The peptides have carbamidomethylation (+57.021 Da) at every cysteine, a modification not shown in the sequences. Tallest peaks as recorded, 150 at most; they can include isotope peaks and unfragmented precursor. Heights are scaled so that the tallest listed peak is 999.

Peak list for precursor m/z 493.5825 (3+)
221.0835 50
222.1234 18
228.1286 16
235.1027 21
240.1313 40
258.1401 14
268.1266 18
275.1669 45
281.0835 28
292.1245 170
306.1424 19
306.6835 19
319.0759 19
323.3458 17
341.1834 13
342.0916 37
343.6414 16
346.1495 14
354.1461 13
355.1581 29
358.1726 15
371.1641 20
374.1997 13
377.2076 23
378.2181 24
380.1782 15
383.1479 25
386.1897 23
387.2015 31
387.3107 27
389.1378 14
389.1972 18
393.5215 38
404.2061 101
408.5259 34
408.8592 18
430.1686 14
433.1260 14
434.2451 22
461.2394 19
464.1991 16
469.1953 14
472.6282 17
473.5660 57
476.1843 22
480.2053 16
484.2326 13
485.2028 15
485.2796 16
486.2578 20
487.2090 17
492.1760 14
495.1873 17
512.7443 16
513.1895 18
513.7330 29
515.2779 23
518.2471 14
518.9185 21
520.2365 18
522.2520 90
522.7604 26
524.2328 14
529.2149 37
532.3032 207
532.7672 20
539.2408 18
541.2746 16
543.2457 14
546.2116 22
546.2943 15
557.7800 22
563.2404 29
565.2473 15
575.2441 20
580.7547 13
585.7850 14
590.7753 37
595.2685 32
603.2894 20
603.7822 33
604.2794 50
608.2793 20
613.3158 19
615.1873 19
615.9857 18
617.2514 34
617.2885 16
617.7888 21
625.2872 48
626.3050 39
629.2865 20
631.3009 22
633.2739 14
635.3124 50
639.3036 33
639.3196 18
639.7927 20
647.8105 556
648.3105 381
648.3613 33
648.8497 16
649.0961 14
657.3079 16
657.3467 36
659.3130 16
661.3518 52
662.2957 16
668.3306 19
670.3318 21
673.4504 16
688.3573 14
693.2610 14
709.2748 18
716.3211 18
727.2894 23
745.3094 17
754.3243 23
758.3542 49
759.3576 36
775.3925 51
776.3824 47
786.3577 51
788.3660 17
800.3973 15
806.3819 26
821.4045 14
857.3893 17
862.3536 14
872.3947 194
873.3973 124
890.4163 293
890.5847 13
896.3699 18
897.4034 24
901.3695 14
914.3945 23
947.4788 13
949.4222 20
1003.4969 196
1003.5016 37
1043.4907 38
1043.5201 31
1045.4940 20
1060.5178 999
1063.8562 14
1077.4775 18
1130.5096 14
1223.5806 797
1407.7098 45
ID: ALAYGLDNEKEQK
Confidence in the match: 99%
Not ruled out: none
Mods: none | Theoretical neutral mass: 1477.7413 Da | Neutral mass: 1477.726 Da
Fragment ions:
258.1401 → y2-NH3
275.1669 → y2
292.1245 → internal-AYG
404.2061 → y3
487.2090 → internal-DNEK
515.2779 → y4-NH3
522.2520 → y9-NH3++
532.3032 → y4
603.2894 → y10-H2O++
603.7822 → y10-NH3++
639.3036 → y11-NH3++
647.8105 → y11++
648.3105 → y11++ 13C
661.3518 → y5
758.3542 → y6-NH3
759.3576 → y6-NH3 13C
775.3925 → y6
800.3973 → b8-H2O
872.3947 → y7-H2O
873.3973 → y7-H2O 13C
890.4163 → y7
1003.5016 → y8
1043.4907 → y9-NH3
1060.5178 → y9
1223.5806 → y10
1407.7098 → y12

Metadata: Proteolytic enzyme: trypsin.